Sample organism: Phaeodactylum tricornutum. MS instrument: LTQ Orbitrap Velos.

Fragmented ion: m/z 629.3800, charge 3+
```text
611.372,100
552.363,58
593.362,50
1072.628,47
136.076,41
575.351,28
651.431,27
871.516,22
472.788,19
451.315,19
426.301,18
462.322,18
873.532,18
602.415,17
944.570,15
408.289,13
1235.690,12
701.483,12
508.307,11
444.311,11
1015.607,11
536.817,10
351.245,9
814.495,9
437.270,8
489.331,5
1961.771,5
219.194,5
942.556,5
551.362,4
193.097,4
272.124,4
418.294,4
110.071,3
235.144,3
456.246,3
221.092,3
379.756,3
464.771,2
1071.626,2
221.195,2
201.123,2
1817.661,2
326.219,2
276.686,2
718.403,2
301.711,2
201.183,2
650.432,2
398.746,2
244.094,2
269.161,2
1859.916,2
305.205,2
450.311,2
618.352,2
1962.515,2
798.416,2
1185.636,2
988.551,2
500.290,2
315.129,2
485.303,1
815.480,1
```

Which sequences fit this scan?
(itraq8)-IALVGDAAGYVTK(itraq8) (prob. 0.99)

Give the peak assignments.
136.076 [immonium Y] | 193.097 [int. GY-28] | 201.123 [int. VT] | 221.092 [int. GY] | 244.094 [int. GDA] | 272.124 [int. VGD] | 276.686 [y2^2+] | 315.129 [int. GDAA] | 326.219 [y3^2+] | 398.746 [y4-18^2+] | 418.294 [b1] | 451.315 [y1] | 489.331 [b2] | 552.363 [y2] | 602.415 [b3] | 651.431 [y3] | 701.483 [b4] | 814.495 [y4] | 871.516 [y5] | 873.532 [b6] | 942.556 [y6] | 944.570 [b7] | 1015.607 [b8] | 1072.628 [b9] | 1185.636 [y9] | 1235.690 [b10]